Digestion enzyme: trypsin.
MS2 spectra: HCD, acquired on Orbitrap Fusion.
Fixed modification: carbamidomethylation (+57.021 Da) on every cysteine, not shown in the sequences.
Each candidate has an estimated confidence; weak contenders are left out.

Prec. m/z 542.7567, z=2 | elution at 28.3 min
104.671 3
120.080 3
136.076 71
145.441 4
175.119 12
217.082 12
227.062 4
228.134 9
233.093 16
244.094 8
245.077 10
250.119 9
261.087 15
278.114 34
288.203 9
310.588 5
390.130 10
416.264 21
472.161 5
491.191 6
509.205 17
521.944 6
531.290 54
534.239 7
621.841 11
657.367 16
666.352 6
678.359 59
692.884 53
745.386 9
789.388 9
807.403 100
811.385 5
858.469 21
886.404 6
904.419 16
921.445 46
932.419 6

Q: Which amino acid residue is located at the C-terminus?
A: Arginine, written R.

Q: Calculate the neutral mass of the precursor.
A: It is 1083.499 Da, since (m/z − 1.00728) × 2 gives that value.

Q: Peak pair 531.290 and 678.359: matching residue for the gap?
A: Delta = 147.069; match: phenylalanine (F) (residue mass 147.068).

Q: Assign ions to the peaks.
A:
* 175.119 = y1 +R
* 288.203 = y2 +L
* 416.264 = y3 +Q
* 531.290 = y4 +D
* 678.359 = y5 +F
* 807.403 = y6 +E
* 921.445 = y7 +N
* 278.114 = b2 +YN
* 789.388 = y6-H2O
* 904.419 = y7-NH3
* 261.087 = b2-NH3
* 390.130 = b3-NH3
* 250.119 = a2
* 534.239 = p-NH3++
* 244.094 = internal NE
* 120.080 = F immonium
* 136.076 = Y immonium

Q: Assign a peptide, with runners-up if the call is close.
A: YNEFDQLR
Confidence: very high

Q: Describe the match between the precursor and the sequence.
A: Calculated m/z: 542.7565; error: +0.3 ppm.